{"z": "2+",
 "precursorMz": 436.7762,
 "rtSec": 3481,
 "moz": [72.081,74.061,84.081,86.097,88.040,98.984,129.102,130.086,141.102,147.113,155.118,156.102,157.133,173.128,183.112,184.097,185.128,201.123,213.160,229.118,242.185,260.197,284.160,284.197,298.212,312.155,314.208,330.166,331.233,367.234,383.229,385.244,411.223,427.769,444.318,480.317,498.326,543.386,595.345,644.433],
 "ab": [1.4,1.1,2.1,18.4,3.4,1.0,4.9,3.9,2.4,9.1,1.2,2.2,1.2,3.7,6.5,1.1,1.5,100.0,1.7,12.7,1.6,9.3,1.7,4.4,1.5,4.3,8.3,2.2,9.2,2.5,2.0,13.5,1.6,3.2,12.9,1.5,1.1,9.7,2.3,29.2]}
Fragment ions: 147.113: y1 +K, 260.197: y2 +I, 331.233: y3 +A, 444.318: y4 +L, 543.386: y5 +V, 644.433: y6 +T, 229.118: b2 +DL, 330.166: b3 +T, 129.102: y1-H2O, 130.086: y1-NH3, 242.185: y2-H2O, 314.208: y3-NH3, 312.155: b3-H2O, 411.223: b4-H2O, 595.345: b6-H2O, 88.040: a1, 201.123: a2, 427.769: precursor-H2O 2+, 157.133: LA-CO internal, 185.128: LA internal, 213.160: VL internal, 284.197: VLA internal, 298.212: LAI internal, 385.244: TVLA internal, 72.081: immonium V, 74.061: immonium T, 84.081: immonium K-NH3, 86.097: immonium L/I
Peptide candidates: {"DLTVLAIK": "firm, 99%"}
Modified residues: none
Theoretical neutral mass: 871.5379 Da
Error: -0.0 ppm
Intensity explained: 91%
Backbone bonds with an ion: 6 of 7
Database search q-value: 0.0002
Protein match: tRNA (guanine(26)-N(2))-dimethyltransferase (SMACR_01012, A0A8S8ZTR5)
Protein's organism: Sordaria macrospora
Residues the ladder does not order: D1-L2

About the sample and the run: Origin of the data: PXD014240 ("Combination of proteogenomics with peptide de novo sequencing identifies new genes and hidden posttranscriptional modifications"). This one is from Sordaria macrospora. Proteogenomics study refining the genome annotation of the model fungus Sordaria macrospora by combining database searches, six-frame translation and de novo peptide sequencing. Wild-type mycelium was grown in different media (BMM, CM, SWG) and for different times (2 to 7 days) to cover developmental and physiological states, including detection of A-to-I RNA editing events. Conditions of this sample: strain: R19027 (wild type); genotype: wild type; genome: PRJNA391581; material: mycelium; time: 7 days; medium: BMM liquid medium; method: trypsin digestion, pH 8. Proteolysis: trypsin.